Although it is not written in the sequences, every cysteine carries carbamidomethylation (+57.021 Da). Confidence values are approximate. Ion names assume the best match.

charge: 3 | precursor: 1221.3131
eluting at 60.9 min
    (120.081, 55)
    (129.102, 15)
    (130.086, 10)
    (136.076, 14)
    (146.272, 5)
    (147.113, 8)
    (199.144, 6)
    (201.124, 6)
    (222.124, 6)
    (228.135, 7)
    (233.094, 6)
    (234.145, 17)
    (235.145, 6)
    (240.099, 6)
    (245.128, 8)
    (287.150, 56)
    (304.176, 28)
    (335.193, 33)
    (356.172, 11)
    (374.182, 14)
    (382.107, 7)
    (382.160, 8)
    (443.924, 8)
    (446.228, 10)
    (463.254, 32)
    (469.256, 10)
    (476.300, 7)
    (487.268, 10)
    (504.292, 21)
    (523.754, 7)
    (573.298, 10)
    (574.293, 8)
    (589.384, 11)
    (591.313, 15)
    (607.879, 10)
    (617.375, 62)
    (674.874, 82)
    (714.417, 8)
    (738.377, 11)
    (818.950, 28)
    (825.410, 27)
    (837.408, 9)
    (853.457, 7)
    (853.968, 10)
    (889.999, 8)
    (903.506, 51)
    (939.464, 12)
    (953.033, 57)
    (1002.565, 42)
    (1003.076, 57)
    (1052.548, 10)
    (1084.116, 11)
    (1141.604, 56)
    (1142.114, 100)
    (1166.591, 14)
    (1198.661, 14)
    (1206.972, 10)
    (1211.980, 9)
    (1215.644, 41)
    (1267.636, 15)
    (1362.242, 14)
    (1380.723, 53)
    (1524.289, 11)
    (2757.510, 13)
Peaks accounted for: 120.081 = Imm-F; 129.102 = y1-H2O; 130.086 = y1-NH3; 136.076 = Imm-Y; 147.113 = y1; 199.144 = internal VV; 201.124 = internal SL; 228.135 = internal NL; 234.145 = y2; 287.150 = b2-NH3; 304.176 = b2; 335.193 = y3; 374.182 = b3-NH3; 446.228 = y4-NH3; 463.254 = y4; 476.300 = a4; 487.268 = b4-NH3; 504.292 = b4; 573.298 = y5-H2O; 574.293 = y5-NH3; 589.384 = a5; 591.313 = y5; 617.375 = b5; 674.874 = b11++; 714.417 = b6; 738.377 = y6; 825.410 = y7; 853.968 = b15++; 903.506 = b16++; 939.464 = y8; 953.033 = b17++; 1002.565 = b18++; 1052.548 = y9; 1084.116 = b19++; 1141.604 = b20++; 1142.114 = b20++ 13C; 1166.591 = y10; 1215.644 = parent-NH3+++; 1267.636 = y11; 1362.242 = b24++; 1380.723 = y12
Interpretation: FRSLIPSYIRDSTVAVVVYDITNLNSFQQTSK
How sure: almost certain
Modifications: none; Formula: C165H261N43O51; Calculated monoisotopic mass: 3660.9152 Da; Matched intensity: 80%; Bond coverage: 22 of 31; Organism: Homo sapiens; Measured neutral mass: 3660.917 Da; Residues the ladder does not order: F1-R2, S3-L4, S7-D11, S12-A15

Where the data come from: Taxonomy: Homo sapiens. The protease used was trypsin. The data were collected using HCD fragmentation.